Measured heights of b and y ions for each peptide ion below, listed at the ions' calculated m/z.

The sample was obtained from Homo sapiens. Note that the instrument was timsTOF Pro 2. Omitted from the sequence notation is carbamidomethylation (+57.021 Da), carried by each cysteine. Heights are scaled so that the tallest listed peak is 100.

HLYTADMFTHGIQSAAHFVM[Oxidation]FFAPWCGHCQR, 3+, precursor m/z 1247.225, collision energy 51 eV
414.2136 100 b3+
586.2984 45 b5+
837.3907 69 b15++
929.9023 53 y14++
1014.9729 20 b18++
1064.5071 41 b19++
1080.4819 20 b9+
1217.5408 80 b10+
1262.0670 47 y21++
1454.6545 47 y24++
1612.6606 45 y12+

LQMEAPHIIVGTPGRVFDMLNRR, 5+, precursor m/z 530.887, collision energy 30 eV
242.1499 75 b2+
373.1904 14 b3+
404.1945 61 b7++
476.2451 46 y7++
502.2330 84 b4+
689.3875 50 y5+
722.8845 60 b14++
731.3908 75 y12++
759.9016 100 y13++
800.9351 74 b15++
809.4357 62 y14++
865.9778 35 y15++
1050.5513 15 y8+
1206.6525 27 y9+

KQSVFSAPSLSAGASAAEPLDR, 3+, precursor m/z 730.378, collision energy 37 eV
315.1663 59 y5++
443.2613 31 b4+
466.7455 67 b9++
493.7487 39 y10++
500.2827 63 y4+
523.2875 28 b10++
529.2673 79 y11++
566.8035 19 b11++
590.3297 16 b5+
602.3220 48 b12++
629.3253 84 y5+
630.8328 52 b13++
666.3513 37 b14++
677.3617 31 b6+
700.3624 100 y6+
721.3677 29 y15++
748.3988 27 b7+
771.3995 72 y7+
858.4316 67 y8+
929.4687 16 y9+
932.4836 60 b9+
986.4902 73 y10+
1045.5676 13 b10+
1057.5272 17 y11+
1144.5593 28 y12+
1344.6754 29 y14+

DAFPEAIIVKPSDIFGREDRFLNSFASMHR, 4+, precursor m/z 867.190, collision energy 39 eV
475.2191 87 y8++
560.2351 46 b5+
631.2722 44 b6+
683.3459 56 y11++
740.8593 22 y12++
744.3563 100 b7+
1191.5740 89 y20++
1359.6979 19 b24++

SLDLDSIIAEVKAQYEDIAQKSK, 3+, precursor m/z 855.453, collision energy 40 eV
316.1503 76 b3+
362.2398 19 y3+
490.2984 37 y4+
544.2613 31 b5+
561.3355 40 y5+
631.2933 44 b6+
744.3774 50 b7+
854.4492 56 y15++
857.4615 49 b8+
910.9913 93 y16++
1011.0493 32 y18++
1068.5627 100 y19++
1125.1049 18 y20++
1182.6183 97 y21++
1209.6110 16 y10+

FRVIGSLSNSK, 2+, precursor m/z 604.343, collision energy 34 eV
234.1448 19 y2+
304.1768 39 b2+
348.1877 20 y3+
435.2198 41 y4+
516.3293 81 b4+
635.3359 72 y6+
660.3828 20 b6+
773.4669 50 b7+
805.4414 76 y8+
860.4988 72 b8+
904.5098 20 y9+
974.5418 100 b9+

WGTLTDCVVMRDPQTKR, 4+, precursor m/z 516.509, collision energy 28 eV
244.1080 64 b2+
315.1901 100 y5++
345.1557 27 b3+
404.2616 85 y3+
458.2398 24 b4+
516.2744 85 y8++
532.3202 38 y4+
565.8086 48 y9++
615.3428 31 y10++
629.3729 91 y5+
695.3581 76 y11++
752.8716 42 y12++
803.3954 39 y13++
859.9374 13 y14++

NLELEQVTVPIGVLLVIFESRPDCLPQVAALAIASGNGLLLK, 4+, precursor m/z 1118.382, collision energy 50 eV
357.1768 33 b3+
543.3865 48 y5+
599.3035 19 b5+
714.4509 100 y7+
727.3621 38 b6+
801.4828 64 y8+
826.4305 64 b7+
927.4782 29 b8+
985.6041 74 y10+
1026.5466 36 b9+
1169.7252 74 y12+